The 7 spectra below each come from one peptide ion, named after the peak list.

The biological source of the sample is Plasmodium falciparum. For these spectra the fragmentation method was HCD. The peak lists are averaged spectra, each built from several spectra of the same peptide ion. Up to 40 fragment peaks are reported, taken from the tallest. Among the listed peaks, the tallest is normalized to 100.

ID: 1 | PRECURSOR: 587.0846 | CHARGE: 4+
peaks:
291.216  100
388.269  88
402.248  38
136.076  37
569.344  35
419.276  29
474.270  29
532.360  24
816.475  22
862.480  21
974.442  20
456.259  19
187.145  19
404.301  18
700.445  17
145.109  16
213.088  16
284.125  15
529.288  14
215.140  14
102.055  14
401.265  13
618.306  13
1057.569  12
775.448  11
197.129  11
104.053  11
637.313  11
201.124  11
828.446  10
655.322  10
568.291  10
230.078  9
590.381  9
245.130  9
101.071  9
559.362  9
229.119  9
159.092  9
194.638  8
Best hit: (+144.10)-IESILDNQVLTLSGGELQK(+144.10) (very likely)
Elemental formula: C97[13C]6H177N25[15N]2O34
Intensity explained: 57%
What each peak is:
- 291.216: y(1)
- 402.248: y(2)-NH3
- 569.344: b(4)-H2O
- 419.276: y(2)
- 474.270: b(3)
- 532.360: y(3)
- 862.480: y(7)
- 456.259: b(3)-H2O
- 187.145: LT-CO internal
- 700.445: b(5)
- 145.109: cleaved tag
- 215.140: LT internal
- 102.055: Imm-E
- 401.265: y(2)-H2O
- 1057.569: b(8)
- 775.448: y(6)
- 197.129: LT-H2O internal
- 201.124: SI internal
- 230.078: DN internal
- 101.071: Imm-Q
- 229.119: LD internal

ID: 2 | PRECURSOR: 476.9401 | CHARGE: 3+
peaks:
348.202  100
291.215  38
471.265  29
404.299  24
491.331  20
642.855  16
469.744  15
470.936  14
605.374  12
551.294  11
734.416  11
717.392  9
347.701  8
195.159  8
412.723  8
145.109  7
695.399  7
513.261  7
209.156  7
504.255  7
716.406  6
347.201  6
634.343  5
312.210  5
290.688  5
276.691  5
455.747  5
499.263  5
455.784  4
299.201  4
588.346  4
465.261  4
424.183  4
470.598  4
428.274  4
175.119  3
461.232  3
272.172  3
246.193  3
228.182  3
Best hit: (+144.10)-K(+144.10)YDENSLK(+144.10) (near certain)
Elemental formula: C55[13C]9H105N14[15N]3O19
Intensity explained: 76%
What each peak is:
- 348.202: b(3) 2+
- 291.215: y(1)
- 471.265: precursor-NH3 3+
- 404.299: y(2)
- 491.331: y(3)
- 469.744: b(5) 2+
- 470.936: precursor-H2O 3+
- 605.374: y(4)
- 734.416: y(5)
- 717.392: y(5)-NH3
- 412.723: b(4) 2+
- 145.109: cleaved tag
- 695.399: b(3)
- 513.261: b(6) 2+
- 209.156: b(1) 2+
- 504.255: b(6)-H2O 2+
- 716.406: y(5)-H2O
- 290.688: b(2) 2+
- 588.346: y(4)-NH3
- 461.232: b(5)-NH3 2+

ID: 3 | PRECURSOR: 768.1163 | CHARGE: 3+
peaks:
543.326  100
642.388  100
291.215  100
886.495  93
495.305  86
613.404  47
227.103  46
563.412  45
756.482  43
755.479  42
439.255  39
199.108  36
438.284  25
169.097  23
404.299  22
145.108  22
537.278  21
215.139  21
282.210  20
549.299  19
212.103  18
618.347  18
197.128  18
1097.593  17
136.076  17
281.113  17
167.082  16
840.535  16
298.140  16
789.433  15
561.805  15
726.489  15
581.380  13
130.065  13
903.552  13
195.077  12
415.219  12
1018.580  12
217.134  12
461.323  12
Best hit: (+144.10)-IIEILNNIINNSEDK(+144.10)K(+144.10) (very likely)
Elemental formula: C93[13C]9H176N25[15N]3O31
Intensity explained: 24%
What each peak is:
- 291.215: y(1)
- 613.404: b(4)
- 563.412: y(2)
- 145.108: cleaved tag
- 282.210: y(2) 2+
- 618.347: y(8) 2+
- 840.535: b(6)
- 561.805: y(7) 2+
- 726.489: b(5)

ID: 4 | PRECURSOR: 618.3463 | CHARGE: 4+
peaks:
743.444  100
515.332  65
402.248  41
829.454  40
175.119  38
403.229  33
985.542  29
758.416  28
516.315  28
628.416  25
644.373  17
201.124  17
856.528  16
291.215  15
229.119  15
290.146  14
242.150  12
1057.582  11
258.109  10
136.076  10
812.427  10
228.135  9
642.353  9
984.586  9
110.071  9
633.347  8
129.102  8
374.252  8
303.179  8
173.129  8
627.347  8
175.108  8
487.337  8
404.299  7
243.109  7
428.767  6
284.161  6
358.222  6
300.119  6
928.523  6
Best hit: (+144.10)-GTVLLDLQETSLAGVANQLLDR (near certain)
Elemental formula: C104[13C]3H184N29[15N]O36
Intensity explained: 85%
What each peak is:
- 743.444: b(6)
- 515.332: b(4)
- 402.248: b(3)
- 829.454: y(7)
- 175.119: y(1)
- 403.229: y(3)
- 985.542: y(9)
- 758.416: y(6)
- 516.315: y(4)
- 628.416: b(5)
- 644.373: y(5)
- 201.124: TV internal
- 856.528: b(7)
- 229.119: LD internal
- 290.146: y(2)
- 242.150: LQ internal
- 258.109: QE internal
- 812.427: y(7)-NH3
- 228.135: AGV internal
- 984.586: b(8)
- 374.252: a(3)
- 303.179: b(2)
- 173.129: TV-CO internal
- 627.347: y(5)-NH3
- 487.337: a(4)
- 243.109: NQ internal
- 928.523: y(8)

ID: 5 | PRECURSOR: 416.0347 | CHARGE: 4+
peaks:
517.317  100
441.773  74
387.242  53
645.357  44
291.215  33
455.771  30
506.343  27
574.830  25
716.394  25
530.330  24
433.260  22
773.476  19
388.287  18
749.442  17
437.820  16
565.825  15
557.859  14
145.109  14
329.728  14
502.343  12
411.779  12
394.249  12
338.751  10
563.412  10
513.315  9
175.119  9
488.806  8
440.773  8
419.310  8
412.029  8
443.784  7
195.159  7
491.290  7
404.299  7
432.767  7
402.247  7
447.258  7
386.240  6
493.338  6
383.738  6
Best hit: (+144.10)-K(+144.10)IQEVVIK(+144.10)K(+144.10) (near certain)
Elemental formula: C66[13C]12H141N17[15N]4O17
Intensity explained: 25%
What each peak is:
- 291.215: y(1)
- 388.287: y(4) 2+
- 437.820: y(5) 2+
- 557.859: y(7)-NH3 2+
- 145.109: cleaved tag
- 329.728: b(3) 2+
- 502.343: y(6) 2+
- 411.779: precursor-NH3 4+
- 394.249: b(4) 2+
- 338.751: y(3) 2+
- 563.412: y(2)
- 412.029: precursor-NH3 4+ M+1
- 443.784: b(5) 2+
- 493.338: y(6)-H2O 2+

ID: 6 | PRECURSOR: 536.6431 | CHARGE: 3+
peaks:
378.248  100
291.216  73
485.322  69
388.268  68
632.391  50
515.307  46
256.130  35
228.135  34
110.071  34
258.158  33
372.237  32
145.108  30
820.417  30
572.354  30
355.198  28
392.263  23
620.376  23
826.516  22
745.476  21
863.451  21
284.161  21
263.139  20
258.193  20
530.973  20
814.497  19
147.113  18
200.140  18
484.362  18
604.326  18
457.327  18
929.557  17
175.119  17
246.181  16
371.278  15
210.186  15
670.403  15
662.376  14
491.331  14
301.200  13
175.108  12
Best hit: (+144.10)-INIFLSNFHSK(+144.10) (near certain)
Elemental formula: C70[13C]6H118N18[15N]2O18
Intensity explained: 57%
What each peak is:
- 378.248: y(2)
- 291.216: y(1)
- 485.322: b(3)
- 632.391: b(4)
- 515.307: y(3)
- 228.135: NI internal
- 110.071: Imm-H
- 258.158: y(3) 2+
- 372.237: b(2)
- 145.108: cleaved tag
- 745.476: b(5)
- 863.451: y(6)
- 258.193: b(1)
- 530.973: precursor-NH3 3+
- 814.497: b(6)-H2O
- 200.140: NI-CO internal
- 457.327: a(3)
- 662.376: y(4)

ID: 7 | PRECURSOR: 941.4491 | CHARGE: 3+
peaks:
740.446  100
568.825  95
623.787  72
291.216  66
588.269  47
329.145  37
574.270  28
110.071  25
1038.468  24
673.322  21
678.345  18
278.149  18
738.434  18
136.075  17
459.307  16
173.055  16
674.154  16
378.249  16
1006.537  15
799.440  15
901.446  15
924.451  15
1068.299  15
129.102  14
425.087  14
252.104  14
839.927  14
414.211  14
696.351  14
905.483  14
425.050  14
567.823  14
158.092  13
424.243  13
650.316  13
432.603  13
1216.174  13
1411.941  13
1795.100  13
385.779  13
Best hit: (+144.10)-LQNEYMDHAVPC(+57.02)DVTASNVENK(+144.10) (very likely)
Elemental formula: C113[13C]6H188N32[15N]2O41S2
Intensity explained: 32%
What each peak is:
- 623.787: b(9) 2+
- 291.216: y(1)
- 588.269: b(8) 2+
- 110.071: Imm-H
- 1038.468: b(7)
- 673.322: b(10) 2+
- 136.075: Imm-Y
- 1006.537: y(8)
- 905.483: y(7)